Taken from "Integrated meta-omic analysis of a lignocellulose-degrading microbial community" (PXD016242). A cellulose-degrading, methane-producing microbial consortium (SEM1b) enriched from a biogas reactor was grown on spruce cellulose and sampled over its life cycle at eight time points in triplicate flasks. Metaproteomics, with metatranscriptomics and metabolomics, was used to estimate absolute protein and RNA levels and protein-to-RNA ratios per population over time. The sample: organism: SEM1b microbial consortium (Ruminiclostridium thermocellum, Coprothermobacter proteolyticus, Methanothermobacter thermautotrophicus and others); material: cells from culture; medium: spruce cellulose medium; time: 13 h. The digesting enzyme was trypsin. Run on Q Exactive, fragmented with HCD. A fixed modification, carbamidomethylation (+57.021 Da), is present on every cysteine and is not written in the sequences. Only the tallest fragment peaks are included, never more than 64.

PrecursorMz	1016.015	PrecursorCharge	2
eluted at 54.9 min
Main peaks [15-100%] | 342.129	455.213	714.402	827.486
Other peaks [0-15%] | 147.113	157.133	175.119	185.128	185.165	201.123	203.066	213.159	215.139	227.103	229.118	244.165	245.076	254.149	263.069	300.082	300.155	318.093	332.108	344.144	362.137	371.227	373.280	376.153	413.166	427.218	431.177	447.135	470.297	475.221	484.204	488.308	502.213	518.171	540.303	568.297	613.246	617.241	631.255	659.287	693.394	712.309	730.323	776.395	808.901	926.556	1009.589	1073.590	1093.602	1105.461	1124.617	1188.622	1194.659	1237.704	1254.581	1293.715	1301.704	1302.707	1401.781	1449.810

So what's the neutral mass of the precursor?
A neutral mass of 2030.015 Da follows from (m/z − 1.00728) × 2.

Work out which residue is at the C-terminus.
K = lysine.

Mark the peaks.
y1 +K (147.11) | y3 +LL (373.28) | y4 +D (488.31) | y6 +PE (714.40) | y7 +I (827.49) | y8 +V (926.56) | y9 +M(ox) (1073.59) | y10 +D (1188.62) | y11 +L (1301.70) | b2 +AL (185.13) | b3 +D (300.16) | b5 +SD (502.21) | b6 +E (631.26) | b7 +V (730.32) | b10 +LDM(ox) (1105.46) | y4-H2O (470.30) | y9-CH4SO (1009.59) | y10-CH4SO (1124.62) | y11-CH4SO (1237.70) | b5-H2O (484.20) | b6-H2O (613.25) | b7-H2O (712.31) | a2 (157.13) | int VL-CO (185.17) | int LD-CO (201.12) | int DS (203.07) | int VL (213.16) | int PE (227.10) | int LD (229.12) | int DE (245.08) | int DM(ox) (263.07) | int DSD-H2O (300.08) | int DSD (318.09) | int SDE (332.11) | int PED (342.13) | int DEV (344.14) | int DM(ox)V (362.14) | int LDM(ox) (376.15) | int LDSD (431.18) | int DSDE (447.14) | int IPED (455.21) | int VLDM(ox) (475.22) | int PEDLL (568.30) | y11 iso1 (1302.71)

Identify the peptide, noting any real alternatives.
ALDSDEVLDM(ox)VIPEDLLK
Match probability: 0.99

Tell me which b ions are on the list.
b2, b3, b5, b6, b7 and b10.

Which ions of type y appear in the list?
y1, y3, y4, y6, y7, y8, y9, y10 and y11.